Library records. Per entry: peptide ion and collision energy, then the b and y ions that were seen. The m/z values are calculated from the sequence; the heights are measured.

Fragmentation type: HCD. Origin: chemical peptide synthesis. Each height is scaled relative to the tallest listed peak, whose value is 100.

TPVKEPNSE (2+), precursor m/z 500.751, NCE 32
148.060 ... 37% [y1],
199.108 ... 27% [b2],
235.092 ... 50% [y2],
298.176 ... 13% [b3],
383.708 ... 7% [b7++],
426.271 ... 6% [b4],
427.224 ... 6% [b8++],
446.188 ... 53% [y4],
450.227 ... 100% [y8++],
555.314 ... 20% [b5],
575.231 ... 9% [y5],
652.366 ... 5% [b6],
703.326 ... 42% [y6],
766.409 ... 18% [b7],
802.394 ... 45% [y7],
853.441 ... 6% [b8],
899.447 ... 19% [y8]

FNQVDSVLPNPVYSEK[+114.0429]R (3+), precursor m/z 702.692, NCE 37
175.119 ... 9% [y1],
262.119 ... 16% [b2],
390.177 ... 18% [b3],
417.257 ... 22% [y2],
489.246 ... 5% [b4],
496.762 ... 13% [y7++],
546.299 ... 6% [y3],
553.783 ... 1% [y8++],
602.309 ... 5% [y9++],
604.273 ... 3% [b5],
633.331 ... 33% [y4],
658.852 ... 1% [y10++],
691.305 ... 4% [b6],
790.373 ... 6% [b7],
796.395 ... 100% [y5],
895.463 ... 21% [y6],
903.457 ... 5% [b8],
992.516 ... 80% [y7],
1106.559 ... 12% [y8],
1114.553 ... 2% [b10],
1203.612 ... 45% [y9],
1316.696 ... 4% [y10]

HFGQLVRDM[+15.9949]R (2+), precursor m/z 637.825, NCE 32
175.119 ... 15% [y1],
285.135 ... 20% [b2],
322.154 ... 51% [y2],
470.215 ... 4% [b4],
495.761 ... 2% [y8++],
583.299 ... 2% [b5],
838.468 ... 4% [b7],
953.495 ... 100% [b8],
990.515 ... 2% [y8]

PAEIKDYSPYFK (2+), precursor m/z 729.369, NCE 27
147.113 ... 22% [y1],
169.097 ... 34% [b2],
294.181 ... 41% [y2],
298.140 ... 100% [b3],
411.224 ... 38% [b4],
457.245 ... 5% [y3],
501.251 ... 8% [b9++],
524.261 ... 5% [y8++],
539.319 ... 10% [b5],
554.297 ... 35% [y4],
580.803 ... 5% [y9++],
582.782 ... 7% [b10++],
641.329 ... 16% [y5],
645.324 ... 18% [y10++],
654.346 ... 13% [b6],
656.316 ... 6% [b11++],
680.843 ... 28% [y11++],
804.393 ... 21% [y6],
817.409 ... 7% [b7],
904.441 ... 14% [b8],
919.420 ... 46% [y7],
1001.494 ... 1% [b9],
1047.515 ... 48% [y8],
1160.599 ... 23% [y9],
1164.557 ... 16% [b10],
1289.641 ... 12% [y10],
1311.626 ... 7% [b11],
1360.678 ... 5% [y11]

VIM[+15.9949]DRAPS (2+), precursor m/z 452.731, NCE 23
203.103 ... 12% [y2],
213.160 ... 26% [b2],
346.655 ... 8% [y6++],
351.684 ... 4% [b6++],
360.195 ... 5% [b3],
400.210 ... 2% [b7++],
403.197 ... 31% [y7++],
430.241 ... 2% [y4],
545.268 ... 16% [y5],
631.323 ... 2% [b5],
692.303 ... 100% [y6],
702.360 ... 16% [b6],
805.387 ... 9% [y7]

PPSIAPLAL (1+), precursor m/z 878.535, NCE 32
195.113 ... 4% [b2],
203.139 ... 2% [y2],
282.145 ... 20% [b3],
316.223 ... 1% [y3],
395.229 ... 44% [b4],
413.276 ... 28% [y4],
466.266 ... 100% [b5],
484.313 ... 11% [y5],
563.319 ... 5% [b6],
676.403 ... 16% [b7],
747.440 ... 17% [b8],
781.482 ... 6% [y8]

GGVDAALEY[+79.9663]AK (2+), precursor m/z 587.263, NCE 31
115.050 ... 3% [b2],
147.113 ... 13% [y1],
214.119 ... 24% [b3],
218.150 ... 8% [y2],
329.146 ... 23% [b4],
400.183 ... 12% [b5],
461.180 ... 40% [y3],
471.220 ... 8% [b6],
584.304 ... 2% [b7],
590.222 ... 51% [y4],
703.306 ... 91% [y5],
774.343 ... 100% [y6],
845.380 ... 61% [y7],
960.407 ... 86% [y8],
1059.476 ... 2% [y9]